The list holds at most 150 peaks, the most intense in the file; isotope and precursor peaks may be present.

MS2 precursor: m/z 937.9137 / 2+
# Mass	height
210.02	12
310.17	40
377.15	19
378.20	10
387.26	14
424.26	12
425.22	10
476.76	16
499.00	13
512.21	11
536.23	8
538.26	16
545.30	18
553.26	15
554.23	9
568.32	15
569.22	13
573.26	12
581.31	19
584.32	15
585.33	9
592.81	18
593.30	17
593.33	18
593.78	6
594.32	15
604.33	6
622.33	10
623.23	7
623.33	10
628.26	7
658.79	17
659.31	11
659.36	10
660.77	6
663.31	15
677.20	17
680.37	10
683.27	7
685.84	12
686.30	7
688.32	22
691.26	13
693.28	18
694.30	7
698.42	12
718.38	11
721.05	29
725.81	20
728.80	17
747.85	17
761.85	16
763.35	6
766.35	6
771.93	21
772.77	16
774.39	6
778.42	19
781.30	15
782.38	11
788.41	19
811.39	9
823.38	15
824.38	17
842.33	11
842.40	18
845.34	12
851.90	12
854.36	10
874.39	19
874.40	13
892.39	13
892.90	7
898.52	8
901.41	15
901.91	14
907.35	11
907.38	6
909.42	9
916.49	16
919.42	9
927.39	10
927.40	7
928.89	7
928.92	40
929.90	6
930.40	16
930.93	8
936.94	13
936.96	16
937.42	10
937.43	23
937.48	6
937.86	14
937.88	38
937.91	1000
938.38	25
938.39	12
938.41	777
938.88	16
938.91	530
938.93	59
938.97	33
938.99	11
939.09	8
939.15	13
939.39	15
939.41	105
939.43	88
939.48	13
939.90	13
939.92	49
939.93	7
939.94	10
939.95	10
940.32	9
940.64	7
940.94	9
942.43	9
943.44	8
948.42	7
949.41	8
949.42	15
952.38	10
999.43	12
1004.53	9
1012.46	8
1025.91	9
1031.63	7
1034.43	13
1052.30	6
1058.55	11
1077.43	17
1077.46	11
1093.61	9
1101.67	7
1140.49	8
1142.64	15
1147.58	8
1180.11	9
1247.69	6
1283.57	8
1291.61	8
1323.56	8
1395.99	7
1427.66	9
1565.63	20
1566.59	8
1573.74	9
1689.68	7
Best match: ETGREPYDEIMEDYK
ID confidence: 90%
Not ruled out: none found
Mods: none; Calculated monoisotopic mass: 1873.8040 Da; Precursor error: +4.7 ppm; Intensity explained: 4%; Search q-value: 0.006; Measured neutral mass: 1873.813 Da
Matched peaks:
310.17,y2
725.81,b12++
1565.63,b13
930.40,b8-H2O
573.26,b5
1077.46,b9
927.39,y7
554.23,y4
536.23,y4-H2O
928.89,prec-H2O++
948.42,b8

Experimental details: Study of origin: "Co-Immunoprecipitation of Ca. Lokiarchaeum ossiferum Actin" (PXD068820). The sample was taken from Candidatus Lokiarchaeum ossiferum. Mild formaldehyde crosslinking, detergent lysis, anti-Lokiactin or IgG magnetic-bead IP; on-bead LysC/trypsin digestion, C18 StageTips; nanoLC (Aurora C18, 60 min gradient) on timsTOF HT in DDA-PASEF mode; FragPipe label-free quantification. Sample conditions: material: formaldehyde-crosslinked cell lysate; treatment: IgG beads (control); extract: immunoprecipitation, on-bead digest. Protease for the digest: trypsin. The peptides were measured on timsTOF HT.